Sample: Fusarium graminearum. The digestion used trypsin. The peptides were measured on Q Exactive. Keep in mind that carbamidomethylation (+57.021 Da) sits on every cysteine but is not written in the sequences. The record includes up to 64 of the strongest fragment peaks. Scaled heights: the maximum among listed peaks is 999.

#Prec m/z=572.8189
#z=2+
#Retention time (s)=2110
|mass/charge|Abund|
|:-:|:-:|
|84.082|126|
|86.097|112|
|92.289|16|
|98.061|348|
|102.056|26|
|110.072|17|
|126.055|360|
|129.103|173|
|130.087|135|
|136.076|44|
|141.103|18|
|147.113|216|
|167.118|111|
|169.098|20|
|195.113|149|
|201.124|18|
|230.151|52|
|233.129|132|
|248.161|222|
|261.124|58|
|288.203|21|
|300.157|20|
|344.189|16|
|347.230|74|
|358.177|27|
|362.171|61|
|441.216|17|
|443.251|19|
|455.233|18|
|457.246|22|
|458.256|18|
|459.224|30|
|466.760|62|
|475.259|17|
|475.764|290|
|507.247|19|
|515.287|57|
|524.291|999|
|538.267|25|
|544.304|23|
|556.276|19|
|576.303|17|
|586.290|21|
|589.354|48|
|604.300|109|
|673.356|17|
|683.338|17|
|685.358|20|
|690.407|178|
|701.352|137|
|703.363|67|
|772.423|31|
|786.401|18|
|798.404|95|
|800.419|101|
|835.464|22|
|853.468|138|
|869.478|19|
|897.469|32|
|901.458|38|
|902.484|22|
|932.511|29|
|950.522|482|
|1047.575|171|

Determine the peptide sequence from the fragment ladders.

Precursor: m/z 572.8189; charge: 2+; neutral mass: 1143.623 Da.

y ladder (C-terminus first), start = water + proton (19.018):
y1 147.113: +128.095 = K
y2 248.161: +101.048 = T
y3 347.230: +99.069 = V
y5 589.354: +242.124 = a gap, perhaps E + L/I, or K + N
y6 690.407: +101.053 = T
y7 853.468: +163.061 = Y
y8 950.522: +97.054 = P
y9 1047.575: +97.053 = P
MH+ exceeds the last y ion by 97.06, corresponding to P

Reading the b ions from the N-terminus, with a proton (1.007) as the start:
b2 195.113: +194.106 = a gap consistent with P + P
b4 455.233: +260.120 = a gap, perhaps L/I + M(+15.99), or P + Y
b5 556.276: +101.043 = T
b7 798.404: +242.128 = a gap, perhaps E + L/I, or K + N
b8 897.469: +99.065 = V
Delta (MH+ - H2O - last b): 229.15 = a gap, perhaps K + T

These singly charged ions give only part of the sequence: PPPYT(242.128 Da)VTK.

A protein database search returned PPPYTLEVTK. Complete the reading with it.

LE accounts for the 242.128 gap (calc. 242.127).
Whole peptide: calculated 1143.618 Da, measured 1143.623.

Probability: 0.99
Explained peaks: K-NH3 immonium (84.082), L/I immonium (86.097), E immonium (102.056), y1-H2O (129.103), y1-NH3 (130.087), Y immonium (136.076), y1 (147.113), a2 (167.118), b2 (195.113), internal-VT (201.124), y2-H2O (230.151), internal-PY-CO (233.129), y2 (248.161), internal-PY (261.124), y3 (347.230), internal-PPY (358.177), internal-PYT (362.171), internal-TLEV (443.251), b4 (455.233), internal-PPYT (459.224), y8-H2O++ (466.760), internal-PYTL (475.259), y8++ (475.764), internal-YTLE (507.247), y9-H2O++ (515.287), y9++ (524.291), b5-H2O (538.267), b5 (556.276), y5 (589.354), internal-PYTLE (604.300), y6 (690.407), internal-PPYTLE (701.352), internal-PYTLEV (703.363), b7 (798.404), y7-H2O (835.464), y7 (853.468), a8 (869.478), b8 (897.469), y8-H2O (932.511), y8 (950.522), y9 (1047.575)